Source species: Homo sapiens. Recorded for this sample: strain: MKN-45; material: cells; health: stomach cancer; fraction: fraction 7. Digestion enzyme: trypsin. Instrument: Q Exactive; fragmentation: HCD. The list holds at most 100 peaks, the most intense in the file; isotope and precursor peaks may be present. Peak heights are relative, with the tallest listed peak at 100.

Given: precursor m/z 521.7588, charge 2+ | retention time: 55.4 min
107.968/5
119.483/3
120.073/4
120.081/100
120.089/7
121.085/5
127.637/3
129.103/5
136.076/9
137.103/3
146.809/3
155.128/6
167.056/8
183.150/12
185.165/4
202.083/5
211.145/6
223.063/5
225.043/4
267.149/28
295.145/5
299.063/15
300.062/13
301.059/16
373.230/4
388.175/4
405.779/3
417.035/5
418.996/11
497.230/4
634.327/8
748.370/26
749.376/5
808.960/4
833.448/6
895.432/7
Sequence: FFNSSSFAK(+8.01)
Posterior probability: 99%
Modified residues: a heavy SILAC label on K9
Chemical formula: C43[13C]6H67N9[15N]2O14
Mass error: +1.9 ppm
Cleavages seen: 5 of 8
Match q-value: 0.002
Organism: Homo sapiens
Order not fixed by the main ion series: F7-A8
Fragment matches: 155.128 is y1, 373.230 is y3, 634.327 is y6, 748.370 is y7, 895.432 is y8, 295.145 is b2, 267.149 is a2, 202.083 is internal NS, 120.081 is imm(F), 121.085 is imm(F) iso1, 749.376 is y7 iso1